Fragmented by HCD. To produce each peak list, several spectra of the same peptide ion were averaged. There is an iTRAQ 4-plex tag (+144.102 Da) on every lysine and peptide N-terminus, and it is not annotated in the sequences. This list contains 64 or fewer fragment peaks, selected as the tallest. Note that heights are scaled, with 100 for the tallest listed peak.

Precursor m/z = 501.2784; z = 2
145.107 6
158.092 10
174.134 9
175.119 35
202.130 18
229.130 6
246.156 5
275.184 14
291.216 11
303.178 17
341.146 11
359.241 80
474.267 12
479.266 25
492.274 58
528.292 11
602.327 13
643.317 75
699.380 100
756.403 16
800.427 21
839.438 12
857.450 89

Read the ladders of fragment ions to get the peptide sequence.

Precursor m/z = 501.2784, charge = 2+, neutral mass = 1000.542 Da.

y ladder from the C-terminus, baseline water + proton = 19.018:
y1 175.119: +156.101 = R
y2 246.156: +71.037 = A
y3 359.241: +113.085 = L/I
y4 474.267: +115.026 = D
y5 602.327: +128.060 = Q
y6 699.380: +97.053 = P
y7 800.427: +101.047 = T
Gap between the last y ion and the whole peptide (MH+): 201.12 = G with the terminal +144.10

b ions: N-terminus first, starting mass one proton (1.007):
b1 202.130: +201.123 = G with the terminal +144.10
b2 303.178: +101.048 = T
b4 528.292: +225.114 = a gap (could be P + Q, in either order)
b5 643.317: +115.025 = D
b6 756.403: +113.086 = L/I
Final b -> MH+ less water: 227.14 = a gap (could be A + R, or L/I + N, or Q + V, in either order)

The peptide that matches is GTPQDLAR, with a calculated mass of 1000.542 Da. The mass differences alone cannot distinguish L from I.

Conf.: 0.99
Peak identities: 145.107 cleaved tag | 158.092 y1-NH3 | 174.134 a1 | 175.119 y1 | 202.130 b1 | 229.130 y2-NH3 | 246.156 y2 | 275.184 a2 | 303.178 b2 | 341.146 PQD internal | 359.241 y3 | 474.267 y4 | 492.274 parent-H2O 2+ | 528.292 b4 | 602.327 y5 | 643.317 b5 | 699.380 y6 | 756.403 b6 | 800.427 y7